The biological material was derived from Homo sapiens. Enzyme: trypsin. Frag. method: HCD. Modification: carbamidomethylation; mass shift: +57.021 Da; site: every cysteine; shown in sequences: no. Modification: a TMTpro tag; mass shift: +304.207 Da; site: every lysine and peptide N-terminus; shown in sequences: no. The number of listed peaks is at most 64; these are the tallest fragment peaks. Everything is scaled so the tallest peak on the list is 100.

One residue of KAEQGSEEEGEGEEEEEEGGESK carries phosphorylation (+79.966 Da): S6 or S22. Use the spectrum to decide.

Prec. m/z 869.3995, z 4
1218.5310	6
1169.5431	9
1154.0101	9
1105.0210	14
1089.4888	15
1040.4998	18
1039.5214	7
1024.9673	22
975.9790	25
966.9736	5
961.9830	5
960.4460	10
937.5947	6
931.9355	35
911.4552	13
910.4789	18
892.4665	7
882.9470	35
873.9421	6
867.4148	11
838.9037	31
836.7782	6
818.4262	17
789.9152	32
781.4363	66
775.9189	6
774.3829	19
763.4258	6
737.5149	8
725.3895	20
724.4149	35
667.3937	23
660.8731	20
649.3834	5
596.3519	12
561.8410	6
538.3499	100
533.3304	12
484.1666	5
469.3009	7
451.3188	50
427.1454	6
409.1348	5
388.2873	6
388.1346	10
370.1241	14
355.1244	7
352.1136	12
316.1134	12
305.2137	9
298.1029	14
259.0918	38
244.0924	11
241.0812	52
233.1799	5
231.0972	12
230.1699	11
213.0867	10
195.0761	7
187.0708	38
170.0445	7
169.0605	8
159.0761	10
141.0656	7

The site of modification is S6; the peptide is KAEQGS[Phospho]EEEGEGEEEEEEGGESK. The fragment evidence, y2 at 538.3499, y5 at 781.4363 and b11^2 at 931.9355, agrees with S6 but not with S22.

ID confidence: 0.99
Annotation: int EG-CO (159.0761) | int EG-H2O (169.0605) | int EG (187.0708) | int EE-CO (231.0972) | int EE-H2O (241.0812) | int GEG (244.0924) | int EE (259.0918) | int EEG-H2O (298.1029) | intact tag (305.2137) | int EEG (316.1134) | int EEE-H2O (370.1241) | int EEE (388.1346) | y1 (451.3188) | b3^2 (469.3009) | b4^2 (533.3304) | y2 (538.3499) | b5^2 (561.8410) | b6-H3PO4^2 (596.3519) | y3-H2O (649.3834) | b7-H3PO4^2 (660.8731) | y3 (667.3937) | y4 (724.4149) | b8-H3PO4^2 (725.3895) | b1 (737.5149) | y5-H2O (763.4258) | b8^2 (774.3829) | y5 (781.4363) | b9-H3PO4^2 (789.9152) | b10-H3PO4^2 (818.4262) | b9^2 (838.9037) | b10^2 (867.4148) | b11-H3PO4^2 (882.9470) | y6-H2O (892.4665) | y6 (910.4789) | b12-H3PO4^2 (911.4552) | b11^2 (931.9355) | b3 (937.5947) | b12^2 (960.4460) | b13-H3PO4^2 (975.9790) | b13^2 (1024.9673) | y7 (1039.5214) | b14-H3PO4^2 (1040.4998) | b14^2 (1089.4888) | b15-H3PO4^2 (1105.0210) | b15^2 (1154.0101) | b16-H3PO4^2 (1169.5431) | b16^2 (1218.5310)